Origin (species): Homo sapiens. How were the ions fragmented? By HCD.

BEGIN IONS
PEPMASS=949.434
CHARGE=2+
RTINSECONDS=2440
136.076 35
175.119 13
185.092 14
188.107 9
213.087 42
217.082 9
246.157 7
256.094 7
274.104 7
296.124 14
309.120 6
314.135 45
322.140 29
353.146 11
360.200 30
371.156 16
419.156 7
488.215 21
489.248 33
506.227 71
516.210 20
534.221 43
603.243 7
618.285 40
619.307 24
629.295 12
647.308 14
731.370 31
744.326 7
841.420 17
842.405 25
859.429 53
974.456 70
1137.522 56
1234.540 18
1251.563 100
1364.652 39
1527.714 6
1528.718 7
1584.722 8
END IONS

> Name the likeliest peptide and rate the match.
PDTGYINYDQLEENAR (99%)

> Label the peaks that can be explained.
136.08 Imm-Y, 175.12 y1, 185.09 a2, 213.09 b2, 217.08 internal-DT, 246.16 y2, 256.09 internal-DTG-H2O, 274.10 internal-DTG, 296.12 b3-H2O, 314.14 b3, 322.14 internal-TGY, 353.15 b4-H2O, 360.20 y3, 371.16 b4, 489.25 y4, 506.23 a5, 516.21 b5-H2O, 534.22 b5, 618.29 y5, 619.31 a6, 629.30 b6-H2O, 647.31 b6, 731.37 y6, 744.33 b7-NH3, 841.42 y7-H2O, 842.41 y7-NH3, 859.43 y7, 974.46 y8, 1137.52 y9, 1234.54 y10-NH3, 1251.56 y10, 1364.65 y11, 1527.71 y12, 1528.72 y12 M+1, 1584.72 y13

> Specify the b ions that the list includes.
b2, b3, b4, b5 and b6.

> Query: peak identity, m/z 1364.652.
Ion y11 is the peak at m/z 1364.652: the last 11 residues (INYDQLEENAR), charge 1+.

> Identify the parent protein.
Serine hydroxymethyltransferase, cytosolic (SHMT1, P34896), residues 176 to 191.

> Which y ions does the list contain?
y1, y2, y3, y4, y5, y6, y7, y8, y9, y10, y11, y12 and y13.